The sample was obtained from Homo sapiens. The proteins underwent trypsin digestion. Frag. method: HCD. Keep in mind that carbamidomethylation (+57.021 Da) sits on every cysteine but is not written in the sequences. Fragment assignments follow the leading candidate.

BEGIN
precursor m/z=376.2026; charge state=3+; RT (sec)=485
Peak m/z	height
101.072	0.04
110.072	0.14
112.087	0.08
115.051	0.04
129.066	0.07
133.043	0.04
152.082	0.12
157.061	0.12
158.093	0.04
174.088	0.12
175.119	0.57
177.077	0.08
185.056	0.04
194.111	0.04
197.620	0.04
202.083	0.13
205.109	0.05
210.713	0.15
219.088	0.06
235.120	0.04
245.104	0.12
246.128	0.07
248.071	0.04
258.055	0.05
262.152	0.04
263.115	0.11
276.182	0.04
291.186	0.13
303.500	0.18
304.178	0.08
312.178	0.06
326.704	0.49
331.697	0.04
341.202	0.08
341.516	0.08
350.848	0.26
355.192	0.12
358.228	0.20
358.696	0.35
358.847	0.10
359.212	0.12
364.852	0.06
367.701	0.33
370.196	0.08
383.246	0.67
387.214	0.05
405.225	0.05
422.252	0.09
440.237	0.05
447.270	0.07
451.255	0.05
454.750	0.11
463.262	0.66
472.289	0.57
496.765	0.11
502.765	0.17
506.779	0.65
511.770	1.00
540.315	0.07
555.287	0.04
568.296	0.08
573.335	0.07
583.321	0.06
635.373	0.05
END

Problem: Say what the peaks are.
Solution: 383.246 = y6++, 463.262 = y7++, 506.779 = y8++, 175.119 = y1, 326.704 = y5++, 110.072 = immonium H, 202.083 = b2, 291.186 = y4++, 174.088 = a2, 454.750 = y7-NH3++, 112.087 = immonium R-NH3, 370.196 = prec-H2O+++, 635.373 = y5-NH3, 451.255 = y3-NH3, 158.093 = y1-NH3, 133.043 = immonium C(cam), 185.056 = b2-NH3

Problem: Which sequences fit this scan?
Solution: NSCLALHRR, 99%

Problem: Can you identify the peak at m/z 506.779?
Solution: At m/z 506.779 the ion is y8++, which denotes the last 8 residues (SCLALHRR), charge 2+.

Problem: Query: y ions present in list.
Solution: y1, y4, y5, y6, y7 and y8.

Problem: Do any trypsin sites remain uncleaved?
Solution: 1 in total, after R8.

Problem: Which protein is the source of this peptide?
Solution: Zinc finger protein 415 (ZNF415, Q09FC8), residues 332 to 340.